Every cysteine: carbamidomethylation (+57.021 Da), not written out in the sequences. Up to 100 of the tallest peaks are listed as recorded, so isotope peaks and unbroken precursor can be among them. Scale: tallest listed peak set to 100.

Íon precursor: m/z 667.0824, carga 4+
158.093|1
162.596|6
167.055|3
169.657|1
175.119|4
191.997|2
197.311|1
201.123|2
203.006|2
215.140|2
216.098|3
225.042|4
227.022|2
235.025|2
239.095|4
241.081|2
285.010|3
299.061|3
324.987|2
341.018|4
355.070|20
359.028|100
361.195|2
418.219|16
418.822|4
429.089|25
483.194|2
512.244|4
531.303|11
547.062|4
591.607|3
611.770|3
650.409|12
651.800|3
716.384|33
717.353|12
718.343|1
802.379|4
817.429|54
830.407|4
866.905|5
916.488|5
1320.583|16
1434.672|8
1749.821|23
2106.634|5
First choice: SQHHTKEEQSQITSQVTGQIGWR
Estimated probability: 99%
Lower-ranked matches: none found
Mods: none
Molecular formula: C112H177N37O39
Calculated mass: 2664.3004 Da
Mass error: +0.0 ppm
Matched intensity: 43%
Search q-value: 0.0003
Order not shown by the fragments: S1-Q2, H3-Q11, I12-T13, S14-Q15, G18-Q19
Peaks accounted for:
817.43 y7
716.38 y6
1749.82 b15
418.22 y3
1320.58 b11
531.30 y4
866.91 b15-NH3 2+
916.49 y8
512.24 b13 3+
802.38 b14-H2O 2+
175.12 y1
216.10 b2
651.80 b11-H2O 2+
201.12 VT internal
361.20 y2
215.14 IT internal
158.09 y1-NH3

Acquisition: Source organism: Carassius carassius. Sample conditions: material: brain; extract: phosphopeptides (TiO2 enrichment). Proteolytic enzyme: trypsin. The instrument used was Q Exactive.